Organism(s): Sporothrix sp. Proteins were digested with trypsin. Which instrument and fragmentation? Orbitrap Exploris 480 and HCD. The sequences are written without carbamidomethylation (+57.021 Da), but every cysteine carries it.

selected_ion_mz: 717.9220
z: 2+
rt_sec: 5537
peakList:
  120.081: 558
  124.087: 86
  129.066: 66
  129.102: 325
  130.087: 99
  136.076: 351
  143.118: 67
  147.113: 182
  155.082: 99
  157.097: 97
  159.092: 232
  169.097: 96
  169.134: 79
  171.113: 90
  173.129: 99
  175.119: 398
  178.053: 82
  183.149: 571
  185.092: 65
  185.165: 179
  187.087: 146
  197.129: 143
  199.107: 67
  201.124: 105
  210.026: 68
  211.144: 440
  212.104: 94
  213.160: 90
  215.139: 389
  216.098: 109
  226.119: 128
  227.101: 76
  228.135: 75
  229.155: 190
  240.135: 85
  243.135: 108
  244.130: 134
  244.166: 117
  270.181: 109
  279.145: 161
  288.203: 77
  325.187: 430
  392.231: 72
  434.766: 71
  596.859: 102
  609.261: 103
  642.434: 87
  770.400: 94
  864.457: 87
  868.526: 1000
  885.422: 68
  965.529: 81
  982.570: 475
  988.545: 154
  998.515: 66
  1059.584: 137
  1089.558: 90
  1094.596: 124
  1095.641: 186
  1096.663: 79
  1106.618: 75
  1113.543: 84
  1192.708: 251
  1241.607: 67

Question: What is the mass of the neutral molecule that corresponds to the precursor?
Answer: Applying (m/z − 1.00728) × 2 yields 1433.829 Da.

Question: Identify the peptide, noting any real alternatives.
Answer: ELPLNPEQLLLR, probability 99%

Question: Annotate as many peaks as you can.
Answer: 175.12 [y1], 215.14 [a2], 243.14 [b2], 288.20 [y2], 325.19 [int(PLN)], 434.77 [y7++], 596.86 [y10++], 642.43 [y5], 868.53 [y7], 982.57 [y8], 1192.71 [y10]

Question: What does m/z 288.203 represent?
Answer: The ion at m/z 288.203 is y2, corresponding to the last 2 residues (LR), charge 1+.